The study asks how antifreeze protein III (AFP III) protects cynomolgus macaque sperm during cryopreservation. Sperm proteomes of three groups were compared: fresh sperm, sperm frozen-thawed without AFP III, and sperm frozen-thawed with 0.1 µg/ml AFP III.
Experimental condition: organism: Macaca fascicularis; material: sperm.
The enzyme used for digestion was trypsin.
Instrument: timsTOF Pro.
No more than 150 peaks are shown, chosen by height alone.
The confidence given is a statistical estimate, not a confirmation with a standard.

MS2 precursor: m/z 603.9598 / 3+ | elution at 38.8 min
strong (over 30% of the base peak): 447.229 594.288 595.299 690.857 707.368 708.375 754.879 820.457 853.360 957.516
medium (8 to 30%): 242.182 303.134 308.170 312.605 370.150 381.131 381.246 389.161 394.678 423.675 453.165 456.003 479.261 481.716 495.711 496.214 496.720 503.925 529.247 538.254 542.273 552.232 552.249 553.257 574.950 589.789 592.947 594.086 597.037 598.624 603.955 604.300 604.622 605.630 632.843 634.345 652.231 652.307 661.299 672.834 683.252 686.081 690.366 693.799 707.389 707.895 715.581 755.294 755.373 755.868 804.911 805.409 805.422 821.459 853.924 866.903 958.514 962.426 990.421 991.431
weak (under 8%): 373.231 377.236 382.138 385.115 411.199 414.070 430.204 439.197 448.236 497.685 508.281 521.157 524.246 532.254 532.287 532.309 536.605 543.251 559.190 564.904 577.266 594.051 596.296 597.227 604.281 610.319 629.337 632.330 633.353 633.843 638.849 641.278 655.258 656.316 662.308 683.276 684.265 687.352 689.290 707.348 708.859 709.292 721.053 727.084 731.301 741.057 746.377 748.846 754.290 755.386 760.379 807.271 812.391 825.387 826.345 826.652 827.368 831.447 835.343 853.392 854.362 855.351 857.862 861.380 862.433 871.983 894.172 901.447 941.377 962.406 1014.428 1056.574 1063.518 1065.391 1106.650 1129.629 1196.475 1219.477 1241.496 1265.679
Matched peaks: 447.23 y4, 594.29 y5, 707.39 y6, 820.46 y7, 957.52 y8, 479.26 y8²⁺, 1056.57 y9, 632.84 y11²⁺, 690.37 y12²⁺, 754.88 y13²⁺, 536.61 y14³⁺, 574.95 y15³⁺, 683.25 b6, 754.29 b7, 853.36 b8, 990.42 b9, 495.71 b9²⁺, 552.25 b10²⁺, 430.20 y4-NH3, 577.27 y5-NH3, 746.38 y13-NH3²⁺, 853.39 y15-NH3²⁺, 835.34 b8-H2O, 543.25 b10-H2O²⁺, 655.26 a6, 962.43 a9, 308.17 internal-HAV, 453.17 internal-EDHA, 448.24 y4 iso1, 755.39 y13²⁺ iso1, 821.46 y7 iso1, 854.36 b8 iso1, 958.51 y8 iso1, 991.43 b9 iso1
Suggested sequence: SDVEDHAVHLLFSANR - 0.99
Modified residues: none | Intensity explained: 35% | Bonds covered: 12 of 15 | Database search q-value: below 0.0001 | Order not fixed by the main ion series: S13-R16